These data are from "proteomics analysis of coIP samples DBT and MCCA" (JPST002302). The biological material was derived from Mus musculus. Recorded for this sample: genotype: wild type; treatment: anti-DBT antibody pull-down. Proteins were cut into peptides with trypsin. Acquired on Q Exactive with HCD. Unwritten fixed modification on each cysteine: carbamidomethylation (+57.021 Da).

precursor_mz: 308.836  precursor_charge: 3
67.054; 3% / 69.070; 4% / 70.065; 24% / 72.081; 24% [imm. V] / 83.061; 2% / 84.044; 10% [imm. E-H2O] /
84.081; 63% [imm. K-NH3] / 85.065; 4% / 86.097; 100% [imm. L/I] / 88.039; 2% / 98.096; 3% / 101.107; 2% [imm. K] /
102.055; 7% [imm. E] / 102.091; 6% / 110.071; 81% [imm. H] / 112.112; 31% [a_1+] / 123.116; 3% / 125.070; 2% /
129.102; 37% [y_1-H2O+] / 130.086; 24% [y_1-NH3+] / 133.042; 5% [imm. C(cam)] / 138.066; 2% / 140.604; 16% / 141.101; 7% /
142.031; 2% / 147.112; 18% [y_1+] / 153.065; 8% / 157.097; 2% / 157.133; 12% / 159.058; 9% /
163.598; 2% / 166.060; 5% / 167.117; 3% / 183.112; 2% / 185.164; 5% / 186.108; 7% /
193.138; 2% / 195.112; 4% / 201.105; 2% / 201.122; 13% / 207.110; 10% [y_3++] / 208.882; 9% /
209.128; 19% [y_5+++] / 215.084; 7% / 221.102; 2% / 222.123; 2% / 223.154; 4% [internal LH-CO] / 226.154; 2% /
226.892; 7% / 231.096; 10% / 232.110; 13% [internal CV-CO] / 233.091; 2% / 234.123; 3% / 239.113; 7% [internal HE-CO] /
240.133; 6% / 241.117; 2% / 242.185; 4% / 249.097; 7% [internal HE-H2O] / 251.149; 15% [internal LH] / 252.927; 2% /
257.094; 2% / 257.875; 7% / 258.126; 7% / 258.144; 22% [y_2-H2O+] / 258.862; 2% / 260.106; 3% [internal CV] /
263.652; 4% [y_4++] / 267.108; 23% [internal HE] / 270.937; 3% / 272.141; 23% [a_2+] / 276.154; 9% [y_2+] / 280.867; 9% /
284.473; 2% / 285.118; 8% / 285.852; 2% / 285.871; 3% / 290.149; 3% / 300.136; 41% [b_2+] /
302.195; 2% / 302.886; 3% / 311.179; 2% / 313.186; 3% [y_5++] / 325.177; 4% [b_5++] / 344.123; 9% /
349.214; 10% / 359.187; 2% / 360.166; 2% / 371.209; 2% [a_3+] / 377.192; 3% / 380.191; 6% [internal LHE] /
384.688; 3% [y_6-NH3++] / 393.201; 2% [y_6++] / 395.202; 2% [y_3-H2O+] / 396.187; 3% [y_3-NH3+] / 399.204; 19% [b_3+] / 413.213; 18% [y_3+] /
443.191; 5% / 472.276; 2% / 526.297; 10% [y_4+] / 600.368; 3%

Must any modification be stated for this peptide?
Yes. To report: an acetaldehyde adduct on the N-terminus.

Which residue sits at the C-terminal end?
K = lysine.

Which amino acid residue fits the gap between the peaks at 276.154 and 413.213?
The difference is 137.059, which corresponds to histidine (H), residue mass 137.059.

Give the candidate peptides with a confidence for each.
#1 (+26.02)-LCVLHEK (90%)